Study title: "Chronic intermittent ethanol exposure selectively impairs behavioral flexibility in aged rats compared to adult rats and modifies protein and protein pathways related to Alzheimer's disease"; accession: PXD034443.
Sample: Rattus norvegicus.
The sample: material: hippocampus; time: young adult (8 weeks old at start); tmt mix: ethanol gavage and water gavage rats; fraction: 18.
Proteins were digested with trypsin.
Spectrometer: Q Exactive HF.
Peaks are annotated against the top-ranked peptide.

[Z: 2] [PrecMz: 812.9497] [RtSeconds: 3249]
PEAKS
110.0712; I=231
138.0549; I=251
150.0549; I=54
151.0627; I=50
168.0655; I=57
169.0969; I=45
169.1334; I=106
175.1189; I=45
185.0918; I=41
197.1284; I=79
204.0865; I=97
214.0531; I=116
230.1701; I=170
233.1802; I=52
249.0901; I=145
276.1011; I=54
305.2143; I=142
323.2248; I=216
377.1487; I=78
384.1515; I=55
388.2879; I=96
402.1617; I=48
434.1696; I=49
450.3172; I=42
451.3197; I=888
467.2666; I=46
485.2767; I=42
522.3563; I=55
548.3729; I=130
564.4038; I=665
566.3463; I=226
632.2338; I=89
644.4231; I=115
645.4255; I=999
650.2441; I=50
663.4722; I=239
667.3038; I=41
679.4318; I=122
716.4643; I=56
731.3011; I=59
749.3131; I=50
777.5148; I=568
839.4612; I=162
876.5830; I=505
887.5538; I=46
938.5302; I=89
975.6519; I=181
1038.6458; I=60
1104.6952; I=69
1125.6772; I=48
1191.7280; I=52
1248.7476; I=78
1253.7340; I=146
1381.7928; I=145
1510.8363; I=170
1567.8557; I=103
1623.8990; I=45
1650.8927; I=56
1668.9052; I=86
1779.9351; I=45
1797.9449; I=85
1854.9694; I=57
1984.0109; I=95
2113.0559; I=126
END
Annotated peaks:
* 451.3197 = y1 +K[+304.2071]
* 564.4038 = y2 +L
* 663.4722 = y3 +V
* 777.5148 = y4 +N
* 876.5830 = y5 +V
* 975.6519 = y6 +V
* 1104.6952 = y7 +E
* 1191.7280 = y8 +S
* 1248.7476 = y9 +G
* 249.0901 = b2 +TM[+15.9949]
* 377.1487 = b3 +Q
* 434.1696 = b4 +G
* 650.2441 = b6 +SE
* 749.3131 = b7 +V
* 185.0918 = b2-CH4SO
* 632.2338 = b6-H2O
* 731.3011 = b7-H2O
* 276.1011 = M[+15.9949]Q internal
* 402.1617 = QGSE internal
* 305.2143 = cleaved tag
Sequence: TM[+15.9949]QGSEVVNVLK[+304.2071] (99%)
Mods: oxidation on M2 and a TMTpro tag on K12
Molecular formula: C63[13C]7H122N16[15N]2O23S
Theoretical neutral mass: 1623.8826 Da
Backbone bonds with an ion: 10 of 11
Order not shown by the fragments: T1-M2